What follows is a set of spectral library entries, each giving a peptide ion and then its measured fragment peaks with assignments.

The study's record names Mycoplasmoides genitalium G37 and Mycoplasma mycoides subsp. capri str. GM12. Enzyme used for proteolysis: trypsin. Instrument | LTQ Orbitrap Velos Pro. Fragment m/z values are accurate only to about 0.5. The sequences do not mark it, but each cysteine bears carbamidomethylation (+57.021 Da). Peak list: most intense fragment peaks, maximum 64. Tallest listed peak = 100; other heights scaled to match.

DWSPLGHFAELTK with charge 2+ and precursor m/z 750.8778
[
1) (302.14, 3) (b2)
2) (354.18, 4)
3) (361.23, 3)
4) (372.18, 6)
5) (439.26, 4)
6) (467.24, 3)
7) (485.19, 6)
8) (508.12, 3)
9) (553.43, 3)
10) (556.99, 43) (y10²⁺)
11) (561.40, 3) (y5)
12) (578.35, 3)
13) (591.60, 5)
14) (600.58, 43) (y11²⁺)
15) (647.06, 3)
16) (684.70, 6)
17) (693.62, 31) (y12²⁺)
18) (706.51, 5)
19) (707.53, 3)
20) (708.48, 7) (y6)
21) (709.56, 3) (y6 13C)
22) (715.41, 6)
23) (723.54, 10)
24) (729.62, 4)
25) (730.60, 2)
26) (732.12, 5)
27) (733.22, 8)
28) (734.25, 5)
29) (763.60, 4)
30) (793.51, 3) (b7)
31) (819.35, 3)
32) (836.23, 4)
33) (837.06, 4)
34) (840.26, 3)
35) (845.52, 6) (y7)
36) (848.31, 5)
37) (849.26, 4)
38) (893.71, 3)
39) (902.61, 17) (y8)
40) (903.58, 5) (y8 13C)
41) (904.91, 5)
42) (905.71, 5)
43) (938.57, 3)
44) (940.63, 3) (b8)
45) (970.74, 3)
46) (971.71, 2)
47) (994.80, 3)
48) (1011.43, 3)
49) (1014.65, 100)
50) (1015.65, 6)
51) (1016.64, 11)
52) (1057.91, 3)
53) (1112.68, 29) (y10)
54) (1113.74, 13) (y10 13C)
55) (1127.82, 4)
56) (1128.71, 3)
57) (1140.64, 9) (b10)
58) (1141.67, 3) (b10 13C)
59) (1199.84, 7) (y11)
60) (1200.75, 3) (y11 13C)
61) (1253.77, 6) (b11)
62) (1256.94, 3)
63) (1257.82, 3)
64) (1354.72, 8) (b12)
]
Confidence: 99%

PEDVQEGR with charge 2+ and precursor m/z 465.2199
[
1) (199.09, 8) (a2)
2) (226.02, 2)
3) (227.14, 13) (b2)
4) (232.16, 10) (y2)
5) (249.20, 3)
6) (271.24, 4)
7) (342.23, 9) (b3)
8) (343.50, 6)
9) (348.26, 4)
10) (352.65, 3)
11) (361.29, 8) (y3)
12) (381.26, 3)
13) (382.30, 5)
14) (386.37, 7)
15) (399.34, 4)
16) (407.04, 3)
17) (409.31, 3)
18) (412.02, 3)
19) (413.25, 6)
20) (414.61, 5)
21) (415.50, 3)
22) (419.45, 3)
23) (420.54, 5)
24) (433.49, 2)
25) (441.28, 9) (b4)
26) (442.16, 7)
27) (443.04, 8)
28) (446.53, 6)
29) (447.40, 12)
30) (448.44, 7)
31) (449.48, 5)
32) (450.44, 2)
33) (452.12, 7)
34) (455.57, 28)
35) (456.48, 30) (precursor-H2O²⁺)
36) (457.32, 5)
37) (458.12, 17)
38) (489.36, 18) (y4)
39) (490.35, 4) (y4 13C)
40) (513.17, 10)
41) (514.06, 4)
42) (521.97, 4)
43) (529.42, 38)
44) (530.45, 12)
45) (531.55, 3)
46) (562.96, 8)
47) (569.38, 5) (b5)
48) (588.46, 13) (y5)
49) (589.45, 4) (y5 13C)
50) (621.49, 2)
51) (631.81, 10)
52) (632.80, 5)
53) (657.55, 2)
54) (660.54, 3)
55) (686.53, 2)
56) (698.43, 11) (b6)
57) (699.53, 3) (b6 13C)
58) (703.52, 100) (y6)
59) (704.52, 9) (y6 13C)
60) (705.64, 2)
61) (753.60, 2)
62) (781.62, 2)
63) (832.57, 20) (y7)
64) (833.63, 7) (y7 13C)
]
Confidence: 99%